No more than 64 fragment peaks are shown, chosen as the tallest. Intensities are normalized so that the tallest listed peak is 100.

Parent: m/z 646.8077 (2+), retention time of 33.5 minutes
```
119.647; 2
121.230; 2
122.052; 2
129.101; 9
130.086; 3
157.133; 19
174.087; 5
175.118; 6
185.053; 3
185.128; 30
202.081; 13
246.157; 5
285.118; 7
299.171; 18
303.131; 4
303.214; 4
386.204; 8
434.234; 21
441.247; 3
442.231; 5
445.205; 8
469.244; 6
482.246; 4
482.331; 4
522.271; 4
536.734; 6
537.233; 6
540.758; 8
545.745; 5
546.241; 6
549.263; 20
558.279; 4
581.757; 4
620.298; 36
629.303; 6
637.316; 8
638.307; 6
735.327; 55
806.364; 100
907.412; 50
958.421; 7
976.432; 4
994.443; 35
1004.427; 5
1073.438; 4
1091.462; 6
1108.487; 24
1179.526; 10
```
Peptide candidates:
1) LANSTADADSTAR - 0.99
Modifications: none; Mass error: +0.3 ppm; Observed mass: 1291.601 Da
Assigned peaks: y(1) 175.118 | y(2) 246.157 | y(4) 434.234 | y(5) 549.263 | y(6) 620.298 | y(7) 735.327 | y(8) 806.364 | y(9) 907.412 | y(10) 994.443 | y(11) 1108.487 | y(12) 1179.526 | b(2) 185.128 | b(3) 299.171 | b(4) 386.204 | y(9)-H2O²⁺ 445.205 | y(10)-H2O 976.432 | y(11)-NH3 1091.462 | y(11)-H2O²⁺ 545.745 | y(12)-NH3²⁺ 581.757 | b(5)-H2O 469.244 | a(2) 157.133 | internal NS-CO 174.087 | internal NS 202.081 | internal NST-H2O 285.118 | internal NST 303.131

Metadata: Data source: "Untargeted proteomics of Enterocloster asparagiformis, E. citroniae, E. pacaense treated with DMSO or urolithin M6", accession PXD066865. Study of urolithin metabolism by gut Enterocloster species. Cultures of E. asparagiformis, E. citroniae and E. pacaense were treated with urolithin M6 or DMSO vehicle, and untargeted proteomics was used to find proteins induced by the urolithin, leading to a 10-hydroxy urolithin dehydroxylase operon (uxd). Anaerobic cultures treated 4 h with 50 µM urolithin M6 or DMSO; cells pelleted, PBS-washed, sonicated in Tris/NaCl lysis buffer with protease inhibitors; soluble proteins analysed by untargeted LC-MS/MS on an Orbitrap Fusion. Sample details: material: cell lysate; treatment: vehicle (DMSO); time: 4 h. Digested with trypsin. Instrument used: Orbitrap Fusion.